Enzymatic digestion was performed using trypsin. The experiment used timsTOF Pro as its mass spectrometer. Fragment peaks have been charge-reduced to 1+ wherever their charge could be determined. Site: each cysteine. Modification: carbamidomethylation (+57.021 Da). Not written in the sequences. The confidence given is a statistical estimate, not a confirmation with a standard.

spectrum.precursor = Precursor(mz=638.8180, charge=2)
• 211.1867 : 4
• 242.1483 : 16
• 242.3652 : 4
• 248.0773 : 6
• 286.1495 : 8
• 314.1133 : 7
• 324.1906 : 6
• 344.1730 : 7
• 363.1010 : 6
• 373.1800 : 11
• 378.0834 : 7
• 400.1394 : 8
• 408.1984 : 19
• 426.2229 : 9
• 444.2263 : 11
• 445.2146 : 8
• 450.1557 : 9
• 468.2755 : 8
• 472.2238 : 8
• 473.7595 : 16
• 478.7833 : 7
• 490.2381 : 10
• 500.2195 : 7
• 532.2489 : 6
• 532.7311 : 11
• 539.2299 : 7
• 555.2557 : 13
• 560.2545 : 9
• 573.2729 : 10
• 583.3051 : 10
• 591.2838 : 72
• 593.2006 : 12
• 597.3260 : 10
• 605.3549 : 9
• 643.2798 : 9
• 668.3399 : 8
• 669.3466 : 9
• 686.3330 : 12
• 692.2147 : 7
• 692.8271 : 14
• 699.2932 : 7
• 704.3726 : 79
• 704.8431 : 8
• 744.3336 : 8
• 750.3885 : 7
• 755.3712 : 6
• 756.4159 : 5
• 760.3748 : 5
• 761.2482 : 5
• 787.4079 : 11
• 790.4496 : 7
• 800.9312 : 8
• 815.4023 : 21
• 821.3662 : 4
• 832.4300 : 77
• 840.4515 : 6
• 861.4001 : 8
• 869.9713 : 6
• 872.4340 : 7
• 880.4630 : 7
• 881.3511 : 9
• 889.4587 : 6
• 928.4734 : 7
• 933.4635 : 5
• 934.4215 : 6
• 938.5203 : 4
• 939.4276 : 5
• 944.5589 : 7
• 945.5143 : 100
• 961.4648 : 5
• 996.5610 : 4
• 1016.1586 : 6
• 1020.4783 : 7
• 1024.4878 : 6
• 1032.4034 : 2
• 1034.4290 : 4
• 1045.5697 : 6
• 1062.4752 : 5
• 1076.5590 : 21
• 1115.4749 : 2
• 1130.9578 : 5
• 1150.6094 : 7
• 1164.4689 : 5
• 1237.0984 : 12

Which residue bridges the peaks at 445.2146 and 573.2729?
Between the peaks lies a gap of 128.0583, matching glutamine (Q), for which the residue mass is 128.0586.

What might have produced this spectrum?
EAMLQITEWR
P(correct): 99%

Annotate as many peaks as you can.
y3: 490.2381
y4: 591.2838
y5: 704.3726
y6: 832.4300
y7: 945.5143
y8: 1076.5590
b4: 445.2146
b5: 573.2729
b7: 787.4079
y2-NH3: 344.1730
y3-H2O: 472.2238
y6-NH3: 815.4023
y6-NH3^2: 408.1984
y7-NH3: 928.4734
b3-H2O: 314.1133
b5-H2O: 555.2557
b6-H2O: 668.3399
LQ internal: 242.1483
AMLQ internal: 444.2263

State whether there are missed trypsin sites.
The peptide contains none.

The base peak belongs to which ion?
mz=945.5143; ion=y7; description=the last 7 residues (LQITEWR), charge 1+

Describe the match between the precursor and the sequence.
m/z (calc) = 638.8214; error = -5.3 ppm.

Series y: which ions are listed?
y3, y4, y5, y6, y7 and y8.